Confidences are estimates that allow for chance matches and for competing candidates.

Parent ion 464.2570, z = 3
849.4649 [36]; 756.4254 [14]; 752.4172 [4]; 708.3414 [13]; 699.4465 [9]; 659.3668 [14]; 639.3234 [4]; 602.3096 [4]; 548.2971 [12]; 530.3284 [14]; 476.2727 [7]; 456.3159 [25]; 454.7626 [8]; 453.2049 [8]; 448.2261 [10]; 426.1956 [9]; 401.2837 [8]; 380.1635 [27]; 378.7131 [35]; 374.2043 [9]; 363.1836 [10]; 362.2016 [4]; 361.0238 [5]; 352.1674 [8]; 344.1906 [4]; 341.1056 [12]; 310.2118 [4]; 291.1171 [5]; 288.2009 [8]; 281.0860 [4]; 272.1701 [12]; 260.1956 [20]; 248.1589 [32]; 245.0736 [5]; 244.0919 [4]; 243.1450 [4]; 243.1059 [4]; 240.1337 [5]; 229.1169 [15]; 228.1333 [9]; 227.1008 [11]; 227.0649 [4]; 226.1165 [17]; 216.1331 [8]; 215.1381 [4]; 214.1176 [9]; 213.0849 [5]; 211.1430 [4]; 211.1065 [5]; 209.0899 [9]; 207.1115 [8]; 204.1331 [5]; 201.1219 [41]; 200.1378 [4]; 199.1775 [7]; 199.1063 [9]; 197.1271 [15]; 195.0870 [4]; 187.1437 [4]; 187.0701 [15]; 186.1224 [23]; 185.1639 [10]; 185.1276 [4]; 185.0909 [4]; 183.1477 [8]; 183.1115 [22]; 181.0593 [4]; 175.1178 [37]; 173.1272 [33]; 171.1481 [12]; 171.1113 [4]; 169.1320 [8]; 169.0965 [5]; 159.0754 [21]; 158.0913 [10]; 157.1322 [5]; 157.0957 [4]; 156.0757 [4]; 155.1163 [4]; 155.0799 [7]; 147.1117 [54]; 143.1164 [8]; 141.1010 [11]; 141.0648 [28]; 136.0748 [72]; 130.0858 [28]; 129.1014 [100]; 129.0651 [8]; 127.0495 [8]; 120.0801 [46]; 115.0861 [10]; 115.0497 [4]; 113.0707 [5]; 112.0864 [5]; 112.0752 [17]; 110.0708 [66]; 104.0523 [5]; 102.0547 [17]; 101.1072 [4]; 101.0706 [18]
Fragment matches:
y1-H2O: 129.1014
imm Y: 136.0748
y1: 147.1117
y7: 849.4649
y2: 248.1589
y1-NH3: 130.0858
a2: 159.0754
b2: 187.0701
y3: 363.1836
int PLY: 374.2043
y4: 476.2727
y5: 639.3234
b7: 752.4172
imm K: 101.1072
int PLYID: 602.3096
Sequence: ADLNKPLYIDTK (almost certain)
PTMs: none
Formula: C63H103N15O20
Calculated monoisotopic mass: 1389.7504 Da
Explained intensity: 29%
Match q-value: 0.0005
Organism: Mus musculus

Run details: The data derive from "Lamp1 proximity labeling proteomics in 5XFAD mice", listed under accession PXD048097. The sample is from Mus musculus. Sample conditions: treatment: proximity labeling with Lamp1 bait. The protease here was trypsin. The spectra come from Q Exactive, and fragmentation was by HCD.